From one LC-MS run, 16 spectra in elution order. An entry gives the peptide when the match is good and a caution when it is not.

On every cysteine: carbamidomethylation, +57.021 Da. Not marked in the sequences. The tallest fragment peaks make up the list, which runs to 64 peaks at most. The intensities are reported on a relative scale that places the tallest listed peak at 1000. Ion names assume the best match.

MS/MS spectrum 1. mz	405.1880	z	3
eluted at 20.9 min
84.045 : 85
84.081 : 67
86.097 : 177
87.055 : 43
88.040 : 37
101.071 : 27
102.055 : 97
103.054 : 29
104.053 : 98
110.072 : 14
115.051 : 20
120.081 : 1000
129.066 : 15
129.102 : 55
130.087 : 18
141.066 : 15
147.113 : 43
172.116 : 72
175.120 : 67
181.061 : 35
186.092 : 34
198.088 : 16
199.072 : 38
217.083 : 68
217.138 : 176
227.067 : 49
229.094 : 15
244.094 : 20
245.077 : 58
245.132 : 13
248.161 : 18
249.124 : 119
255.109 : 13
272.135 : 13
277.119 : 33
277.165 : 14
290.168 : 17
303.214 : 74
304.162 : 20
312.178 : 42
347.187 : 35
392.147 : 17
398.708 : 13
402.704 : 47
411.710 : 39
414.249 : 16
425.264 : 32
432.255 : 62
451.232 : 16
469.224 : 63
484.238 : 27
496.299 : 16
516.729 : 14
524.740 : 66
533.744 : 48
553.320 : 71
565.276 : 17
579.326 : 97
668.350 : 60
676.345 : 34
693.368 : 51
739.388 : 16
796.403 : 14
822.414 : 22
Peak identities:
147.11  y1
303.21  y2
432.26  y3
579.33  y4
290.17  y4 2+
693.37  y5
347.19  y5 2+
822.41  y6
411.71  y6 2+
469.22  y7 2+
533.74  y8 2+
277.12  b2
392.15  b3
129.10  y1-H2O
130.09  y1-NH3
414.25  y3-H2O
676.35  y5-NH3
402.70  y6-H2O 2+
524.74  y8-H2O 2+
249.12  a2
217.08  internal-ED-CO
227.07  internal-ED-H2O
244.09  internal-EN
245.08  internal-ED
84.05  immonium E-H2O
84.08  immonium K-NH3
87.06  immonium N
88.04  immonium D
102.06  immonium E
120.08  immonium F
Proposed sequence: FEDENFERK, probability 99%
PTMs: none
Precursor mass error: +0.9 ppm
Cleavages seen: 8 of 8
Measured neutral mass: 1212.542 Da
Another precursor seems to contribute: MLGGGGADGAIHR, charge 3, m/z 404.54; its peaks: y1 175.12, b2 245.13, y2 312.18, y3 425.26, y4 496.30, y5 553.32, y6 668.35, y7 739.39, y8 796.40

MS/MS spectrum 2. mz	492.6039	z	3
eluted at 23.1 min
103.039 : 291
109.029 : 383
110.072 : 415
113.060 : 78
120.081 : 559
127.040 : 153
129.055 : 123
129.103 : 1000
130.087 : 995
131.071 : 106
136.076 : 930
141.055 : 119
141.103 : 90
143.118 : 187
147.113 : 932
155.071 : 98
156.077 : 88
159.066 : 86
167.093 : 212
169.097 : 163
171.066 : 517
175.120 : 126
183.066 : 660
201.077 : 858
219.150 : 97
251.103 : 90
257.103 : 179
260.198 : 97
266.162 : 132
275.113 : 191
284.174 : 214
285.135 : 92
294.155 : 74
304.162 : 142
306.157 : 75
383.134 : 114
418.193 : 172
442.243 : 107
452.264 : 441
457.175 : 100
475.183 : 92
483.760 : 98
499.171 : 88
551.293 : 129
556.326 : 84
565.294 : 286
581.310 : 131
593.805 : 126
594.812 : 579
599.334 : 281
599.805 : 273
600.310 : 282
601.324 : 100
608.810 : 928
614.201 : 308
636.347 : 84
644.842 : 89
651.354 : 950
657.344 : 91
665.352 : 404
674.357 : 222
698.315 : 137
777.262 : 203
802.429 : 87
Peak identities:
147.11  y1
260.20  y2
442.24  b4
483.76  b9 2+
565.29  b10 2+
608.81  b11 2+
665.35  b12 2+
129.10  y1-H2O
130.09  y1-NH3
644.84  y11-NH3 2+
599.81  b11-H2O 2+
143.12  a2
136.08  immonium Y
600.31  b11-H2O 2+ iso1
Proposed sequence: GLRDRPPSSYSLK, probability 90%
PTMs: none
Precursor mass error: +0.4 ppm
Cleavages seen: 5 of 12
Measured neutral mass: 1474.790 Da

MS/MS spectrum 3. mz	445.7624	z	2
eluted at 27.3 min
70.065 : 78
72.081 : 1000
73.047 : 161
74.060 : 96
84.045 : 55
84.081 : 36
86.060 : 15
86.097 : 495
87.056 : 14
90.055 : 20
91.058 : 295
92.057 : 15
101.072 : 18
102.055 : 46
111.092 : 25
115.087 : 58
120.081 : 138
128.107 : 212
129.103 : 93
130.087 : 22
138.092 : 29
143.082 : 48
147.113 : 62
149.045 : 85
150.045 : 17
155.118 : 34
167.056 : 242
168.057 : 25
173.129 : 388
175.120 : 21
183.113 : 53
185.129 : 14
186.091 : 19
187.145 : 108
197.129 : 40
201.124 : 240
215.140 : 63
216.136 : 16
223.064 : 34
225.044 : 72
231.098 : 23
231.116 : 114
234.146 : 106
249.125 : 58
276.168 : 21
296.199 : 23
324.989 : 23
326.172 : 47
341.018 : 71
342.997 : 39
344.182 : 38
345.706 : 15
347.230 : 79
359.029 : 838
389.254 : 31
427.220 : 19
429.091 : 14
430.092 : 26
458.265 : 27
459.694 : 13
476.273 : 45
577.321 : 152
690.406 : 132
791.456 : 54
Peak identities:
147.11  y1
234.15  y2
347.23  y3
476.27  y4
577.32  y5
690.41  y6
345.71  y6 2+
791.46  y7
201.12  b2
129.10  y1-H2O
130.09  y1-NH3
216.14  y2-H2O
458.27  y4-H2O
183.11  b2-H2O
296.20  b3-H2O
173.13  a2
187.15  internal-TI-CO
197.13  internal-TI-H2O
215.14  internal-TI
231.10  internal-TE
326.17  internal-ITE-H2O
344.18  internal-ITE
72.08  immonium V
74.06  immonium T
84.05  immonium E-H2O
84.08  immonium K-NH3
86.10  immonium L/I
102.06  immonium E
Proposed sequence: VTITELSK, probability 99%
PTMs: none
Precursor mass error: -2.0 ppm
Cleavages seen: 7 of 7
Measured neutral mass: 889.510 Da

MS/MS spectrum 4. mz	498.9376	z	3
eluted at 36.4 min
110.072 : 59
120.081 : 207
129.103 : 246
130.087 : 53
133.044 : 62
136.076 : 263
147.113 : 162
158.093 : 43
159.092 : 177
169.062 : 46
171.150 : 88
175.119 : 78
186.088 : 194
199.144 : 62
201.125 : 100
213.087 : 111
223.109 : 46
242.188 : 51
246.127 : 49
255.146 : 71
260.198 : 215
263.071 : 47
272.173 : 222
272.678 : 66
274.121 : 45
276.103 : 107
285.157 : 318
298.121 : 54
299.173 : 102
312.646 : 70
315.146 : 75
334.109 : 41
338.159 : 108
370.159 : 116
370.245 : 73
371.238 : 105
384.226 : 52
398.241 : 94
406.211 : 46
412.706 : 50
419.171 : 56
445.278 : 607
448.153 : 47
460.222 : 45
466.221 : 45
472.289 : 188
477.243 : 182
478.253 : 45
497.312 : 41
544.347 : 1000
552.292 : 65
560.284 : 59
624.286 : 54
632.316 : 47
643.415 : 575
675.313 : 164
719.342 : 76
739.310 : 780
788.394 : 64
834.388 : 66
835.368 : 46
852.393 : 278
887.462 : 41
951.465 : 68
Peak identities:
147.11  y1
260.20  y2
445.28  y4
544.35  y5
272.68  y5 2+
643.42  y6
406.21  b3
477.24  b4
624.29  b5
312.65  b5 2+
739.31  b6
370.16  b6 2+
852.39  b7
951.47  b8
129.10  y1-H2O
130.09  y1-NH3
242.19  y2-H2O
370.25  y7-NH3 2+
460.22  b4-NH3
560.28  b5-CH4SO
675.31  b6-CH4SO
788.39  b7-CH4SO
834.39  b7-H2O
835.37  b7-NH3
887.46  b8-CH4SO
158.09  internal-NA-CO
171.15  internal-VV-CO
186.09  internal-NA
199.14  internal-VV
263.07  internal-M(ox)D
285.16  internal-VGQ
299.17  internal-GQL
334.11  internal-AM(ox)D
384.23  internal-VVGQ
398.24  internal-VGQL
448.15  internal-NAM(ox)D
136.08  immonium Y
Proposed sequence: KYNAM(ox)DLVVGQLK, probability 99%
PTMs: oxidation on M5
Precursor mass error: -0.2 ppm
Cleavages seen: 9 of 12
Measured neutral mass: 1493.791 Da

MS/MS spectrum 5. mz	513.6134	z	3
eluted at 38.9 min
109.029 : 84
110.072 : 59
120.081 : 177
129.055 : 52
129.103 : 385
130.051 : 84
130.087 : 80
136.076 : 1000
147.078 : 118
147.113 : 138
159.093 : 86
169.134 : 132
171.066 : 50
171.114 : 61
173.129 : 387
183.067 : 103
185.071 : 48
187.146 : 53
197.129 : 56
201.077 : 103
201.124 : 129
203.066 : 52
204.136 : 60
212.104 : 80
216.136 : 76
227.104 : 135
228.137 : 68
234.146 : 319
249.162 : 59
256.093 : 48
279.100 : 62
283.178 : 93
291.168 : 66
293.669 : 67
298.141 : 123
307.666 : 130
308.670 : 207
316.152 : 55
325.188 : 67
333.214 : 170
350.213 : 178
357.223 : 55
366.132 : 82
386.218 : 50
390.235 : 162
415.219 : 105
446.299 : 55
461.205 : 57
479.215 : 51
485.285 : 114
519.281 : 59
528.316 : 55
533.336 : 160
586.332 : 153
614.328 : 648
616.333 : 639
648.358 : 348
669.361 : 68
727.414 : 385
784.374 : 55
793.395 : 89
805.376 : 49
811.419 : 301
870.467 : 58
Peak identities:
147.11  y1
234.15  y2
291.17  y3
390.24  y4
519.28  y5
616.33  y6
308.67  y6 2+
212.10  b3
129.10  y1-H2O
130.09  y1-NH3
216.14  y2-H2O
870.47  y9-NH3
793.40  b9-NH3
325.19  internal-PVQ
Proposed sequence: GGPVQVNGTLPEVGSK, probability 90%
PTMs: none
Precursor mass error: +5.4 ppm
Cleavages seen: 7 of 15
Measured neutral mass: 1537.818 Da
Another precursor seems to contribute: TVRQELYDSLVSK, charge 3, m/z 513.28; its peaks: b2 201.12, y3 333.21, b3 357.22, y4 446.30, b4 485.29, y5 533.34, b5 614.33, y6 648.36, b6 727.41, y7 811.42

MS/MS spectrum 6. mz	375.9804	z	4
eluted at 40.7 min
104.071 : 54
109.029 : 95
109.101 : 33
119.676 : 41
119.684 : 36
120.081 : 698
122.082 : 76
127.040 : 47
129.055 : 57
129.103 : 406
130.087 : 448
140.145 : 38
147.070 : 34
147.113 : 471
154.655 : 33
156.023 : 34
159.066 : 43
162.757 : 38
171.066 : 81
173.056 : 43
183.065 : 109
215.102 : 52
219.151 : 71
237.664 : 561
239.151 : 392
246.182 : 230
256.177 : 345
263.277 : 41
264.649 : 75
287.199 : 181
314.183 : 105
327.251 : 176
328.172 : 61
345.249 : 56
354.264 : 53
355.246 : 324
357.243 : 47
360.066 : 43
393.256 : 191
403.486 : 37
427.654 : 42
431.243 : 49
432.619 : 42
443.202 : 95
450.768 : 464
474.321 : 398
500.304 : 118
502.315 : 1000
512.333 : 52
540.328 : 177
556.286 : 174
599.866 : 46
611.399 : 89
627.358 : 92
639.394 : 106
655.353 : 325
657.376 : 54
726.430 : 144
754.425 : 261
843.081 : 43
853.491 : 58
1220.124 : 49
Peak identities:
147.11  y1
246.18  y2
345.25  y3
393.26  y7 2+
450.77  y8 2+
500.30  y9 2+
256.18  b2
355.25  b3
502.32  b4
129.10  y1-H2O
130.09  y1-NH3
239.15  b2-NH3
327.25  a3
474.32  a4
173.06  internal-DG
215.10  internal-VD
328.17  internal-GNR
443.20  internal-DGNR
120.08  immonium F
Proposed sequence: VRVFVDGNRIVVK, probability 99%
PTMs: none
Precursor mass error: -0.8 ppm
Cleavages seen: 8 of 12
Measured neutral mass: 1499.892 Da

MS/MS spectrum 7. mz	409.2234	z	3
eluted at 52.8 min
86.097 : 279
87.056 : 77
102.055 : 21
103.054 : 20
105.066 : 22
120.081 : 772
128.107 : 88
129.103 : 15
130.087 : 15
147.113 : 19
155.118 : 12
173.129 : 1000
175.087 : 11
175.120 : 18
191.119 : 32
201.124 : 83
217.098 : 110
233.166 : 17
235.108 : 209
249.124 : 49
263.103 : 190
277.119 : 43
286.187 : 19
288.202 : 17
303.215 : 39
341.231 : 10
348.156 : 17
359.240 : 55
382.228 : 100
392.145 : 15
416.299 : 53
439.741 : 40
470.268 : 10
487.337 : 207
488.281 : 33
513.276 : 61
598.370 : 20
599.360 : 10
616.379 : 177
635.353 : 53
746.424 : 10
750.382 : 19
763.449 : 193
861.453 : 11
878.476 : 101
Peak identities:
147.11  y1
303.22  y2
416.30  y3
487.34  y4
616.38  y5
763.45  y6
382.23  y6 2+
878.48  y7
439.74  y7 2+
513.28  y8 2+
201.12  b2
129.10  y1-H2O
130.09  y1-NH3
286.19  y2-NH3
598.37  y5-H2O
746.42  y6-NH3
861.45  y7-NH3
173.13  a2
235.11  internal-FD-CO
249.12  internal-FE-CO
263.10  internal-FD
277.12  internal-FE
341.23  internal-AIR
348.16  internal-FEA
392.15  internal-DFE
86.10  immonium L/I
102.06  immonium E
120.08  immonium F
Proposed sequence: SIFDFEAIRK, probability 99%
PTMs: none
Precursor mass error: -1.5 ppm
Cleavages seen: 8 of 9
Measured neutral mass: 1224.648 Da

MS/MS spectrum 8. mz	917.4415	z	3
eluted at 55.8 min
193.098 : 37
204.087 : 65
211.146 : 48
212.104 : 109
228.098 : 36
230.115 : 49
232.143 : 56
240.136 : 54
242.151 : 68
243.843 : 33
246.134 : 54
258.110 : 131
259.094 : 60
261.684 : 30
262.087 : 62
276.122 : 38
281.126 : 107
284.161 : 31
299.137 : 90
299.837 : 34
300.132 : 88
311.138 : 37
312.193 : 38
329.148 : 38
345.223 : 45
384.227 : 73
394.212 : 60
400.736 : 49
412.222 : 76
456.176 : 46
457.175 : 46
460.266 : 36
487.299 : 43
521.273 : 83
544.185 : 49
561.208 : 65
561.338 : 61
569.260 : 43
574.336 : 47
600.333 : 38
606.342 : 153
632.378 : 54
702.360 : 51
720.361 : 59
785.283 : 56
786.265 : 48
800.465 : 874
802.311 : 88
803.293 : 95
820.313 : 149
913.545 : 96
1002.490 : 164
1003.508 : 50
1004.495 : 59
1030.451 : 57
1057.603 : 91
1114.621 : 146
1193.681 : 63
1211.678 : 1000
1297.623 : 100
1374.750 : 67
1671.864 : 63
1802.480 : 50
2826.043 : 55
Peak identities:
561.34  y5
632.38  y6
800.47  y8
400.74  y8 2+
913.55  y9
1057.60  y11
1114.62  y12
1211.68  y13
606.34  y13 2+
1374.75  y14
262.09  b2
561.21  b5
820.31  b7
1030.45  b9
1193.68  y13-H2O
544.19  b5-NH3
802.31  b7-H2O
803.29  b7-NH3
211.15  internal-PL
212.10  internal-PGG
230.12  internal-AAS
240.14  internal-PAA
299.14  internal-PGGS
300.13  internal-NGQ
312.19  internal-PLT
412.22  internal-PGGSL
Proposed sequence: TCNGQMQPLTGSTYPGGSLPAASIVSR, probability 90%
PTMs: only the fixed ones
Precursor mass error: -5.0 ppm
Cleavages seen: 12 of 26
Measured neutral mass: 2749.303 Da

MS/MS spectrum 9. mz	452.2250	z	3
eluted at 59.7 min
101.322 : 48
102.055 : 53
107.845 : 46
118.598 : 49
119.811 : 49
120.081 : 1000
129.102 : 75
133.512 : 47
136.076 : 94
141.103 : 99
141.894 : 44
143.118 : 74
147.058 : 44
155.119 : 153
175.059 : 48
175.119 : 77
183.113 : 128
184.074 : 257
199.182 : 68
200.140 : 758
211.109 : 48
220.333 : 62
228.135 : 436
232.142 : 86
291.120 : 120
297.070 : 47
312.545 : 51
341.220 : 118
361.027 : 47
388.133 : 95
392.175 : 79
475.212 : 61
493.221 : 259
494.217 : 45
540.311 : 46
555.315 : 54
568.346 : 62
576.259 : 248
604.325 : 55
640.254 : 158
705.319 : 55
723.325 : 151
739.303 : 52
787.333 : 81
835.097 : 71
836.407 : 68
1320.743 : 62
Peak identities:
175.12  y1
232.14  y2
392.18  y3
493.22  y4
640.25  y5
787.33  y6
228.14  b2
341.22  b3
568.35  b5
475.21  y4-H2O
576.26  y5-CH4SO
723.33  y6-CH4SO
211.11  b2-NH3
200.14  a2
120.08  immonium F
Proposed sequence: NIINLFM(ox)TCGR, probability 99%
PTMs: oxidation on M7
Precursor mass error: -0.1 ppm
Cleavages seen: 8 of 10
Measured neutral mass: 1353.653 Da

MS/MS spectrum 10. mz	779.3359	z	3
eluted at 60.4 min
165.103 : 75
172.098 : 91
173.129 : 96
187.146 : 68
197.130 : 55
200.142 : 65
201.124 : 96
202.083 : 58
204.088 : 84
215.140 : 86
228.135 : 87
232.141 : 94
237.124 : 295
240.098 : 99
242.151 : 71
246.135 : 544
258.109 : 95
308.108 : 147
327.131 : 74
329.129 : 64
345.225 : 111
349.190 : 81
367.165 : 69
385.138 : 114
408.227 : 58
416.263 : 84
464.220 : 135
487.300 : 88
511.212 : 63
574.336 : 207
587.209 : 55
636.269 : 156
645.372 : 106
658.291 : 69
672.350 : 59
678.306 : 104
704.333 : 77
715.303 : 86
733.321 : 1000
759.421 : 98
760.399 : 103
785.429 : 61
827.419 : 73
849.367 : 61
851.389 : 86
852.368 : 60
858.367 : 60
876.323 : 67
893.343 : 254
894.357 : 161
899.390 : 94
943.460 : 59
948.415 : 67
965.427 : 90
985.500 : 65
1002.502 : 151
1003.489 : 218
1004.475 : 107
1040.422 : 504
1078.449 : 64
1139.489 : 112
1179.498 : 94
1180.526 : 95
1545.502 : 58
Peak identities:
349.19  y3
464.22  y4
636.27  y6
733.32  y7
367.17  y7 2+
893.34  y8
1040.42  y9
1139.49  y10
851.39  b7
965.43  b9
715.30  y7-H2O
876.32  y8-NH3
899.39  y17-NH3 2+
704.33  b6-H2O
1078.45  b10-H2O
1179.50  b11-H2O
237.12  a2
173.13  internal-SL-CO
201.12  internal-SL
240.10  internal-QE-H2O
258.11  internal-QE
308.11  internal-FC
385.14  internal-PGDD
Proposed sequence: TYQESLEGGMTVFCPGDDAMK, probability 90%
PTMs: only the fixed ones
Precursor mass error: +2.2 ppm
Cleavages seen: 9 of 20
Measured neutral mass: 2334.986 Da

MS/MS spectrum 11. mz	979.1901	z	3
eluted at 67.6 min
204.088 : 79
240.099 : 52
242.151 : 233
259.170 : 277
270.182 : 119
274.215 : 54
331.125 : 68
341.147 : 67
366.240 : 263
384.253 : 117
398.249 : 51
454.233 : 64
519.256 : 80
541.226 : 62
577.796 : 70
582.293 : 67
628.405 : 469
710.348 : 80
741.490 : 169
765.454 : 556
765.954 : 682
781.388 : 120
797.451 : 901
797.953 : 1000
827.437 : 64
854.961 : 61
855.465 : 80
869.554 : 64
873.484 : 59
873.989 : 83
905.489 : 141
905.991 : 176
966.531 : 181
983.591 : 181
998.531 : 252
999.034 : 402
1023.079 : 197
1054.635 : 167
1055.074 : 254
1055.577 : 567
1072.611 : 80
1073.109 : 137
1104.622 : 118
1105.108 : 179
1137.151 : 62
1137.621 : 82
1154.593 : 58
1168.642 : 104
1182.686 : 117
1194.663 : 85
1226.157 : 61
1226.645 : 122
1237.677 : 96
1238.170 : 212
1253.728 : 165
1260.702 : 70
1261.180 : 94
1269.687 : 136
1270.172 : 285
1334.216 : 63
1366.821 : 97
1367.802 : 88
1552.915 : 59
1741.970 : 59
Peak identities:
1168.64  y10
797.45  y14 2+
854.96  y15 2+
905.49  y16 2+
998.53  y17 2+
1055.07  y18 2+
1104.62  y19 2+
1226.16  y21 2+
1269.69  y22 2+
270.18  b3
398.25  b4
827.44  b8
765.45  y14-CH4SO 2+
966.53  y17-CH4SO 2+
1023.08  y18-CH4SO 2+
1072.61  y19-CH4SO 2+
582.29  b6-H2O
710.35  b7-H2O
765.95  y14-CH4SO 2+ iso1
797.95  y14 2+ iso1
855.47  y15 2+ iso1
905.99  y16 2+ iso1
999.03  y17 2+ iso1
1055.58  y18 2+ iso1
1073.11  y19-CH4SO 2+ iso1
Proposed sequence: GVLQSDQVLWTDPATRPIVQQLM(ox)APR, probability 85%; else anything else, probability 15%
PTMs: oxidation on M23
Precursor mass error: +3.4 ppm
Cleavages seen: 10 of 25
Measured neutral mass: 2934.548 Da

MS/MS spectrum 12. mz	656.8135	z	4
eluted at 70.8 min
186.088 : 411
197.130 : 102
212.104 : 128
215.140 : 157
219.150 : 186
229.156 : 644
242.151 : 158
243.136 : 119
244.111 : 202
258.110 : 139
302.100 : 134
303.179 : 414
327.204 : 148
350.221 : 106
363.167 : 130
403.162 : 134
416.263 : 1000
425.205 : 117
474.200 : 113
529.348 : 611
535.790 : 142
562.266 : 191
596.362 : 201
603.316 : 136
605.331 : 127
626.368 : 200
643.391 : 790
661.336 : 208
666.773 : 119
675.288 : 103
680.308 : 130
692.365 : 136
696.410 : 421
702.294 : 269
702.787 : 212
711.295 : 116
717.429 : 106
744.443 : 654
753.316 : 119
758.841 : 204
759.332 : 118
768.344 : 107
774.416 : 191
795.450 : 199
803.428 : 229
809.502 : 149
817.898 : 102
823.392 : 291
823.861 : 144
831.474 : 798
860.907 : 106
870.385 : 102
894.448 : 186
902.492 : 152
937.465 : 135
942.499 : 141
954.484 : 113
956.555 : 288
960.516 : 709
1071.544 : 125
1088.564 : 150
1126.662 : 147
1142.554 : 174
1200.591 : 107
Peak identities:
425.21  y3
562.27  y4
661.34  y5
774.42  y6
937.47  y7
596.36  b5
219.15  a2
Proposed sequence: FVVHLPNSCEIEFDYLVHYDK, probability 90%
PTMs: only the fixed ones
Precursor mass error: -6.4 ppm
Cleavages seen: 6 of 20
Measured neutral mass: 2623.225 Da

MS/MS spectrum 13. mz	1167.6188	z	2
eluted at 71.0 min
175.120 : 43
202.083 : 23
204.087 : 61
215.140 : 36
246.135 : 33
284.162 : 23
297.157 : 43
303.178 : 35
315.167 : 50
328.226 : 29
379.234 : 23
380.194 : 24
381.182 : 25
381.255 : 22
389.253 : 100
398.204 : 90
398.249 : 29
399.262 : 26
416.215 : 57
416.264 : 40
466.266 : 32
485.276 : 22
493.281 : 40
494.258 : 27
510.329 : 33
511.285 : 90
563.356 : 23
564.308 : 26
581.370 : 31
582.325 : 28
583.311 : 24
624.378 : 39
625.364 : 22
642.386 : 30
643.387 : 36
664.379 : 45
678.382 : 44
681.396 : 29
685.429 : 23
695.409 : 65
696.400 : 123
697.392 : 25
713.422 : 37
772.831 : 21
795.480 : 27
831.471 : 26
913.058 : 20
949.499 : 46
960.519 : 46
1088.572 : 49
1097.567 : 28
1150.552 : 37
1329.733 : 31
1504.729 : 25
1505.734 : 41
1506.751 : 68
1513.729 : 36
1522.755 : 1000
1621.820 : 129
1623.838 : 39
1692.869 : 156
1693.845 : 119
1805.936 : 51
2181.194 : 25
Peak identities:
175.12  y1
389.25  y3
949.50  y9
1522.76  y14
1621.82  y15
1692.87  y16
1805.94  y17
202.08  b2
315.17  b3
416.22  b4
642.39  b6
713.42  b7
1504.73  y14-H2O
1505.73  y14-NH3
297.16  b3-H2O
398.20  b4-H2O
511.29  b5-H2O
624.38  b6-H2O
625.36  b6-NH3
695.41  b7-H2O
696.40  b7-NH3
685.43  a7
215.14  internal-LT
328.23  internal-LTL
399.26  internal-TLLA
Proposed sequence: NSLTLLAVPNSQFSSASLDLTR, probability 90%
PTMs: none
Precursor mass error: +0.2 ppm
Cleavages seen: 10 of 21
Measured neutral mass: 2333.223 Da

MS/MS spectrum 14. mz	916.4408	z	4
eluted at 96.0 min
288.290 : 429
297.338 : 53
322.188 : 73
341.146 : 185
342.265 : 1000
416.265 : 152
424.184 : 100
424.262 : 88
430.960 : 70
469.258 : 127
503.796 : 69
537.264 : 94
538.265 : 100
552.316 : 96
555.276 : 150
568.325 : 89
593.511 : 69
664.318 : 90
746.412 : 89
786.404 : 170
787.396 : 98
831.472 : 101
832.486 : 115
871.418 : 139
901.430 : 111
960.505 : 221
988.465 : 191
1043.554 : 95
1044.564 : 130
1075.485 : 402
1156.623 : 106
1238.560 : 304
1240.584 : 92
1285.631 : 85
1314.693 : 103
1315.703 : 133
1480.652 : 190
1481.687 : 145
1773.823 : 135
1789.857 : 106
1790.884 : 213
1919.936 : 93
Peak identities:
322.19  y2
469.26  y3
568.33  y4
786.40  y6
901.43  y7
988.47  y8
1075.49  y9
1238.56  y10
1480.65  y12
1789.86  y15
871.42  b8
341.15  internal-PGAD
552.32  internal-PLVNQ
555.28  internal-PGADTI
Proposed sequence: GLIQSDQELFSTPGADTIPLVNQYSSDMSVFFR, probability 90%
PTMs: none
Precursor mass error: -7.3 ppm
Cleavages seen: 11 of 32
Measured neutral mass: 3661.734 Da

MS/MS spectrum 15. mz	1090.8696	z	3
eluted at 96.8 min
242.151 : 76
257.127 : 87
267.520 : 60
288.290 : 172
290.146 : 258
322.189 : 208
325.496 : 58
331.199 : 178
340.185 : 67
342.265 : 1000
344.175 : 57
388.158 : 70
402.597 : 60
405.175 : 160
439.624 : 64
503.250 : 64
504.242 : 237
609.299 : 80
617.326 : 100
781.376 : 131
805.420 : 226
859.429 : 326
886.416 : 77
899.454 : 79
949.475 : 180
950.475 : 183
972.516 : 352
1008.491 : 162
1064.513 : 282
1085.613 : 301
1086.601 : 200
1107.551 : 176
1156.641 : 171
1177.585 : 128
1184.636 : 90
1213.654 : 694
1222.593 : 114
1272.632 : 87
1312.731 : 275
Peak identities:
290.15  y2
405.18  y3
504.24  y4
617.33  y5
859.43  y7
972.52  y8
1085.61  y9
1156.64  y10
1213.65  y11
1312.73  y12
1008.49  b10
1107.55  b11
1222.59  b12
242.15  internal-QI
Proposed sequence: GAVDPFHVNAVDTTGAGDSFVGALLNQIVDDR, probability 90%
PTMs: none
Precursor mass error: -2.5 ppm
Cleavages seen: 13 of 31
Measured neutral mass: 3269.587 Da

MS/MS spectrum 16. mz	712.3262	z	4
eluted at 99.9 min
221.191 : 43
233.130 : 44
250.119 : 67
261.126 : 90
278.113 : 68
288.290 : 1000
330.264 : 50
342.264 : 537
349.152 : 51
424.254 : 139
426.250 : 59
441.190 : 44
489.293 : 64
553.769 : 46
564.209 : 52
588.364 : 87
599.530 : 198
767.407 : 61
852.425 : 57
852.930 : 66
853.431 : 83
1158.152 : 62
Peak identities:
489.29  y3
588.36  y4
852.43  y14 2+
349.15  b3
852.93  y14 2+ iso1
853.43  y14 2+ iso2
Proposed sequence: ANYNYAANTCNGVCGHYTQVVWRK, probability 60%; else anything else, probability 40%
Measured neutral mass: 2845.276 Da

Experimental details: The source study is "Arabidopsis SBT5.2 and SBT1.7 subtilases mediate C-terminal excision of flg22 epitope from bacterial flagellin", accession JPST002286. Sample conditions: organism: Arabidopsis thaliana; strain: Columbia; material: submerged culture medium; genotype: wild type; medium: B5 liquid medium with 1% sucrose; extract: Lys-C/trypsin digest. Enzymatic digestion was performed using trypsin. Fragmentation by HCD; spectra measured on Q Exactive.